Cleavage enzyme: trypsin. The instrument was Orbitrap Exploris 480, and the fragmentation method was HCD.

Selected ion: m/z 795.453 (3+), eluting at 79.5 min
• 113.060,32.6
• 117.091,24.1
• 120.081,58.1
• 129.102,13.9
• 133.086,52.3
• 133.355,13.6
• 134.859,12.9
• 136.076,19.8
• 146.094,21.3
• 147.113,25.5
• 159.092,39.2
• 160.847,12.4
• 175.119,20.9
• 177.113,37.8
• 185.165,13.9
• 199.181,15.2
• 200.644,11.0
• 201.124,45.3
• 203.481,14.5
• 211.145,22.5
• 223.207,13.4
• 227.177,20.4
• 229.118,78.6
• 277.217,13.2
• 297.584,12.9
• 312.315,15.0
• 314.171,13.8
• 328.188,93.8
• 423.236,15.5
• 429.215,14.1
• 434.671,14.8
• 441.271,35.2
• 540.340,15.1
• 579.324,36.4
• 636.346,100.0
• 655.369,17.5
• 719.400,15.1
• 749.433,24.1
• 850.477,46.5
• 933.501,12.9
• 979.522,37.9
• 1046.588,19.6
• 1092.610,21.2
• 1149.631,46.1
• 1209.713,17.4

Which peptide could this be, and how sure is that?
1. DIVLVDVAPLSLGIETLGGVFTR: 99%

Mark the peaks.
120.081 = imm. F, 175.119 = y1, 201.124 = a2, 211.145 = int(PL), 229.118 = b2, 314.171 = int(VDV), 328.188 = b3, 423.236 = y3, 441.271 = b4, 540.340 = b5, 579.324 = y5, 636.346 = y6, 655.369 = b6, 749.433 = y7, 850.477 = y8, 979.522 = y9, 1092.610 = y10, 1149.631 = y11

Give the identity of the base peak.
The ion observed at m/z 636.346 is y6. It represents the last 6 residues (GGVFTR), charge 1+.